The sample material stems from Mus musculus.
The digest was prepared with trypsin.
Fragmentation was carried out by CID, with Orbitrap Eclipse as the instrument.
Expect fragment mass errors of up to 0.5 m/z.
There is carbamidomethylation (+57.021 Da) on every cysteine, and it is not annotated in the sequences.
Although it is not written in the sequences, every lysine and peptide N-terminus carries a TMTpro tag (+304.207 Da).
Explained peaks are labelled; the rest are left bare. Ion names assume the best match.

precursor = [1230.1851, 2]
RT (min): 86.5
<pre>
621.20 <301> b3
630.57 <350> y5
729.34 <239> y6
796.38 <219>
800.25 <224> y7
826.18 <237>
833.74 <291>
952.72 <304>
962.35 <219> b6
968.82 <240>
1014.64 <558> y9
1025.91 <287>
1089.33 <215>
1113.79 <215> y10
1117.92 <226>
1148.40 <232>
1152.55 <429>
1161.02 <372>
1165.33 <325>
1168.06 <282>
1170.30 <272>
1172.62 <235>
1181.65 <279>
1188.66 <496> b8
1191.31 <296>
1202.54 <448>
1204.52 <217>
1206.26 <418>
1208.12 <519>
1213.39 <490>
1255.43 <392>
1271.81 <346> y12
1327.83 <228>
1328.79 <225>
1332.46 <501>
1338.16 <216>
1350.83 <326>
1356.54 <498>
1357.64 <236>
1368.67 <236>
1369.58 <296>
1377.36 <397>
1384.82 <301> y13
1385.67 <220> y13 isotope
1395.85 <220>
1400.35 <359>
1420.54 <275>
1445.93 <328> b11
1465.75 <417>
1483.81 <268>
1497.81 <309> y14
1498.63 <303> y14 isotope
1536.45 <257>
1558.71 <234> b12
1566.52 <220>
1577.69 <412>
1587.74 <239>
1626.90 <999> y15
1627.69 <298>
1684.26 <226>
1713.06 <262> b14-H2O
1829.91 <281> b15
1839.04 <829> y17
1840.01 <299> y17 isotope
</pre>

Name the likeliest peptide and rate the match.
NTTPDELLSAVLTAVLQDVR, confident, 99%

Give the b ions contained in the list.
b3, b6, b8, b11, b12 and b15.

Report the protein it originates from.
3-ketoacyl-CoA thiolase A, peroxisomal (Acaa1a, Q921H8), residues 58 to 77.

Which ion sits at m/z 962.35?
Ion b6 is the peak at m/z 962.35: the first 6 residues (NTTPDE), charge 1+.